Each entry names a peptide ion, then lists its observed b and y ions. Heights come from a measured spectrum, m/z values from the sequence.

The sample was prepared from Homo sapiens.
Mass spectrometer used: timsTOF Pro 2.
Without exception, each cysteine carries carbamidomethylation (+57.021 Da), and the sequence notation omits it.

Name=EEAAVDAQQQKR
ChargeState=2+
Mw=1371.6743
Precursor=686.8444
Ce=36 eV
ProductMz	Relative intensity	ion
431.2725	67	y3
500.2351	13	b5
559.3311	29	y4
615.2620	47	b6
687.3896	54	y5
758.4268	100	y6
814.3577	49	b8
873.4537	39	y7
972.5221	29	y8
1043.5592	65	y9
1114.5963	55	y10

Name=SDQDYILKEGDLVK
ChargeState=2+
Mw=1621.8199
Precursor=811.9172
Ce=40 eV
ProductMz	Relative intensity	ion
331.1248	19	b3
359.2653	92	y3
446.1518	41	b4
609.2151	39	b5
660.3563	41	y6
722.2991	98	b6
788.4512	17	y7
835.3832	51	b7
901.5353	100	y8
1014.6194	57	y9
1177.6827	30	y10

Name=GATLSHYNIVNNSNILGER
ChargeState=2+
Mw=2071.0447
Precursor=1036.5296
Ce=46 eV
ProductMz	Relative intensity	ion
567.2885	59	b6
730.3519	100	b7
788.4261	70	y7
844.3948	98	b8
902.4690	65	y8
1016.5120	79	y9
1056.5472	71	b10
1642.8296	58	y14

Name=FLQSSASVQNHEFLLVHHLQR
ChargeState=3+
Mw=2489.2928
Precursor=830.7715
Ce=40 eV
ProductMz	Relative intensity	ion
303.1775	34	y2
389.2183	54	b3
476.2504	32	b4
553.3205	44	y4
563.2824	53	b5
581.8458	60	y9++
634.3195	54	b6
690.3794	100	y5
714.8966	74	y11++
771.9180	55	y12++
835.9473	47	y13++
928.9976	61	y15++
964.5161	40	y16++
969.4971	49	b17++
1008.0321	67	y17++
1051.5481	43	y18++
1115.5774	55	y19++
1162.6843	33	y9
1428.7859	38	y11

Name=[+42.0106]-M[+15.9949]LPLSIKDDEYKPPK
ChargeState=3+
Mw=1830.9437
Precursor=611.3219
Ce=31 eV
ProductMz	Relative intensity	ion
303.1373	14	b2
341.2183	43	y3
616.8297	54	y10++
660.3457	49	y11++
716.8878	44	y12++
765.4141	100	y13++
821.9562	58	y14++
841.4852	14	b7
876.4462	39	y7
991.4731	44	y8

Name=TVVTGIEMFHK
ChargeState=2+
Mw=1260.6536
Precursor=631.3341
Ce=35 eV
ProductMz	Relative intensity	ion
284.1717	34	y2
300.1918	29	b3
401.2395	29	b4
431.2401	81	y3
458.2609	39	b5
562.2806	54	y4
691.3232	19	y5
804.4073	31	y6
861.4287	83	y7
962.4764	100	y8
1061.5448	39	y9
1115.5554	33	b10

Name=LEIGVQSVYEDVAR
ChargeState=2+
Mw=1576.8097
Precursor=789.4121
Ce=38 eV
ProductMz	Relative intensity	ion
356.2180	55	b3
512.3079	100	b5
589.2940	75	y5
752.3574	34	y6
851.4258	28	y7
938.4578	75	y8
1066.5164	69	y9
1118.5729	42	b10
1165.5848	33	y10
1222.6062	25	y11

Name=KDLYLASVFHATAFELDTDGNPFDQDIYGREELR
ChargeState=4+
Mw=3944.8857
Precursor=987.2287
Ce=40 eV
ProductMz	Relative intensity	ion
518.2827	68	y8++
633.3607	82	b5
673.8588	82	b12++
709.3774	76	b13++
847.4329	81	b15++
903.9749	45	b16++
904.9318	100	y15++
961.4883	84	b17++
1037.5667	39	b9
1069.5256	99	b19++
1155.0579	64	b21++
1265.0801	80	y21++
1351.1224	79	y23++
1386.6410	90	y24++

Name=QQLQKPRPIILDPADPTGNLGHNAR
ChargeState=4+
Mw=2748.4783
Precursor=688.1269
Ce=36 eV
ProductMz	Relative intensity	ion
518.7678	70	y10++
554.2794	42	y5
576.2812	100	y11++
667.3634	77	y6
715.9276	23	b12++
781.4064	53	y7
838.4278	54	y8
857.4860	52	b15++
939.4755	34	y9
1036.5283	67	y10